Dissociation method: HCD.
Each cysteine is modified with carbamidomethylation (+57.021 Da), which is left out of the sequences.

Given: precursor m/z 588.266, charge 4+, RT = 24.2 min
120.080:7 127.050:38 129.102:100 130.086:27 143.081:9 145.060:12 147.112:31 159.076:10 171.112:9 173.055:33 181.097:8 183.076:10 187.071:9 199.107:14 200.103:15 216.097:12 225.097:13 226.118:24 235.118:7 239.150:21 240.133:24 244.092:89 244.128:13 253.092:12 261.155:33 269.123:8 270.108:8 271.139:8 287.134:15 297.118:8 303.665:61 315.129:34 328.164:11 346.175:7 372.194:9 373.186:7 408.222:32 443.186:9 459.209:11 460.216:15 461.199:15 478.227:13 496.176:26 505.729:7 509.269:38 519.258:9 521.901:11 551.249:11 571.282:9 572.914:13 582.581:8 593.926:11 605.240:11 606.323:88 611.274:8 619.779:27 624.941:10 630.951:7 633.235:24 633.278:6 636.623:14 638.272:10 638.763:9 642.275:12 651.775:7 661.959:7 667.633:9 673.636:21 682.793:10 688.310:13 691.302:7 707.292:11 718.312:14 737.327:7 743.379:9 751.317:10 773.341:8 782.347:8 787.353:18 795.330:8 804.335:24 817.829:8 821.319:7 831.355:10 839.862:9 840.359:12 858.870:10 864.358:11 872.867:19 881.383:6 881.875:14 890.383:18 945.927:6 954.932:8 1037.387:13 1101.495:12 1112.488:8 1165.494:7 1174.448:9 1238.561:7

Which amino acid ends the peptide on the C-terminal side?
It is lysine (K).

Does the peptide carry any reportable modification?
Modifications to report: none.

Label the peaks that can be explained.
m/z 147.11: y1 +K
m/z 261.16: y2 +N
m/z 408.22: y3 +F
m/z 509.27: y4 +T
m/z 606.32: y5 +P
m/z 303.67: y5 2+
m/z 743.38: y6 +H
m/z 372.19: y6 2+
m/z 1101.50: y9 +DQD
m/z 551.25: y9 2+
m/z 1238.56: y10 +H
m/z 619.78: y10 2+
m/z 688.31: y11 2+ +H
m/z 459.21: y11 3+
m/z 782.35: y13 2+ +TS
m/z 521.90: y13 3+
m/z 839.86: y14 2+ +D
m/z 890.38: y15 2+ +T
m/z 593.93: y15 3+
m/z 636.62: y16 3+ +K
m/z 173.06: b2 +GD
m/z 244.09: b3 +A
m/z 315.13: b4 +A
m/z 443.19: b5 +Q
m/z 571.28: b6 +K
m/z 787.35: b8 +TD
m/z 1112.49: b11 +TSH
m/z 682.79: b13 2+ +HD
m/z 804.34: b15 2+ +QD
m/z 872.87: b16 2+ +H
m/z 129.10: y1-H2O
m/z 130.09: y1-NH3
m/z 244.13: y2-NH3
m/z 773.34: y13-H2O 2+
m/z 831.36: y14-NH3 2+
m/z 881.38: y15-H2O 2+
m/z 881.88: y15-NH3 2+
m/z 945.93: y16-NH3 2+
m/z 297.12: b4-H2O
m/z 795.33: b15-H2O 2+
m/z 864.36: b16-NH3 2+
m/z 145.06: a2
m/z 216.10: a3
m/z 287.13: a4
m/z 143.08: int. AA
m/z 159.08: int. DA-CO
m/z 171.11: int. PT-CO
m/z 181.10: int. PT-H2O
m/z 187.07: int. DA
m/z 199.11: int. PT
m/z 200.10: int. AQ
m/z 225.10: int. SH
m/z 235.12: int. HP
m/z 253.09: int. HD
m/z 271.14: int. AAQ
m/z 328.16: int. PTF-H2O
m/z 346.18: int. PTF
m/z 460.22: int. PTFN
m/z 496.18: int. HDQD
m/z 120.08: imm. F
m/z 840.36: y14 2+ isotope

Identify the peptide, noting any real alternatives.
{"GDAAQKTDTSHHDQDHPTFNK": "99%"}

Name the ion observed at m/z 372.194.
That peak, m/z 372.194, is y6 2+: the last 6 residues (HPTFNK), charge 2+.

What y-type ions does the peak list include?
y1, y2, y3, y4, y5, y6, y9, y10, y11, y13, y14, y15 and y16.